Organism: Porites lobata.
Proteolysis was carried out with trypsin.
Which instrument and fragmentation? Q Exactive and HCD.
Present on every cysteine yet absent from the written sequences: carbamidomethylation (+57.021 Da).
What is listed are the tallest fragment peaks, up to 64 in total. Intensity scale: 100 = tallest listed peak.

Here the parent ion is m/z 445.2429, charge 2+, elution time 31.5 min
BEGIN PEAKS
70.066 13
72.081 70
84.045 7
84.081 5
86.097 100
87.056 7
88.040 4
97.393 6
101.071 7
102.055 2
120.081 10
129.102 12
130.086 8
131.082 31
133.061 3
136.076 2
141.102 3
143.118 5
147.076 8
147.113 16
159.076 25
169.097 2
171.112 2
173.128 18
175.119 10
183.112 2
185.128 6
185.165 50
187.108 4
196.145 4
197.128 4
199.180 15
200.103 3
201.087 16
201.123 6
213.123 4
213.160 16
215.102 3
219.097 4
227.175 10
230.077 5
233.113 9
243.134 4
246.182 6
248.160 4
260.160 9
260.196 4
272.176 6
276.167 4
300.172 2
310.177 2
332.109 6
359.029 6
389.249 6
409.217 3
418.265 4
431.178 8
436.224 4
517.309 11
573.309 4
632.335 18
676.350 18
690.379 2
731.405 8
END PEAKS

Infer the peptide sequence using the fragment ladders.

The uncharged mass of the precursor at m/z 445.2429 (2+) is 888.471 Da.

Series: y; read from: C-terminus; start: water plus a proton (19.018):
y1 175.119: +156.101 = R
y2 276.167: +101.048 = T
y3 389.249: +113.082 = L/I
y4 517.309: +128.060 = Q
y5 632.335: +115.026 = D
y6 731.405: +99.070 = V
From the last y ion to the whole peptide (MH+): 158.07 = tentatively A + S, or G + T, order unknown

Reading, N- to C-terminus: <158.07>VDQLTR (unresolved stretches are given as masses). I and L are not distinguished.

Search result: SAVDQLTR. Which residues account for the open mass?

158.07: SA, 158.069 by calculation
Calculated mass 888.466 Da; observed 888.471 Da.

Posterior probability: 0.99
Fragment annotation:
m/z 72.081: imm(V)
m/z 84.045: imm(Q-NH3)
m/z 86.097: imm(L/I)
m/z 88.040: imm(D)
m/z 101.071: imm(Q)
m/z 131.082: a2
m/z 143.118: internal AV-CO
m/z 159.076: b2
m/z 171.112: internal AV
m/z 175.119: y1
m/z 187.108: internal VD-CO
m/z 215.102: internal VD
m/z 276.167: y2
m/z 389.249: y3
m/z 517.309: y4
m/z 632.335: y5
m/z 731.405: y6